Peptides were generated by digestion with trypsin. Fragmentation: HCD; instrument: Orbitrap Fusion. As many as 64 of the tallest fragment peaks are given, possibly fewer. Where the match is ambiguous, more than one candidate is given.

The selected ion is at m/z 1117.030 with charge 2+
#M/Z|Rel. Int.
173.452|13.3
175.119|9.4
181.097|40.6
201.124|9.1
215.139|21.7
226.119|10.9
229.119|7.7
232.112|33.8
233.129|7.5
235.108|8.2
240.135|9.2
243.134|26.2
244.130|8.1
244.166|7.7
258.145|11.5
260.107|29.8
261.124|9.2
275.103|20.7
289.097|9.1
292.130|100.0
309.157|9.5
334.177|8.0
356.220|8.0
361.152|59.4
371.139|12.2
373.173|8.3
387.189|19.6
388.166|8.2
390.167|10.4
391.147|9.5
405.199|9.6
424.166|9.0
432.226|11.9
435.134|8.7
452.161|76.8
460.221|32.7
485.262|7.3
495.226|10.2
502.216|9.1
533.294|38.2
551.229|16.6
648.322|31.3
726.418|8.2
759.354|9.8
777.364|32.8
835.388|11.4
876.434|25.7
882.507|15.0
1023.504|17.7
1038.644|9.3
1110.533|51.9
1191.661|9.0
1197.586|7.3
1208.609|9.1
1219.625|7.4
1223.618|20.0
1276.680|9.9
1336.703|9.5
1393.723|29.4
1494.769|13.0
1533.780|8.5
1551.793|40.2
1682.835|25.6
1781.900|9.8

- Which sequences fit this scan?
  YQC[Carbamidomethyl]VMGTGLISFVEDKEEK, firm, 99%

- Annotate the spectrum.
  [(201.12, "internal-IS"), (229.12, "internal-VE"), (232.11, "internal-C[Carbamidomethyl]V-CO"), (235.11, "internal-SF"), (244.13, "internal-DK"), (258.15, "y2-H2O"), (260.11, "internal-C[Carbamidomethyl]V"), (275.10, "b2-NH3"), (289.10, "internal-QC[Carbamidomethyl]"), (292.13, "b2"), (334.18, "internal-SFV"), (373.17, "internal-EDK"), (387.19, "y3-H2O"), (388.17, "internal-QC[Carbamidomethyl]V"), (391.15, "internal-C[Carbamidomethyl]VM"), (405.20, "y3"), (424.17, "a3"), (435.13, "b3-NH3"), (452.16, "b3"), (502.22, "internal-EDKE"), (533.29, "y4"), (551.23, "b4"), (648.32, "y5"), (759.35, "y6-H2O"), (777.36, "y6"), (876.43, "y7"), (1023.50, "y8"), (1110.53, "y9"), (1223.62, "y10"), (1336.70, "y11"), (1393.72, "y12"), (1494.77, "y13"), (1533.78, "y14-H2O"), (1551.79, "y14"), (1682.84, "y15"), (1781.90, "y16")]

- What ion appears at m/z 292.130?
  m/z 292.130 is b2: the first 2 residues (YQ), charge 1+.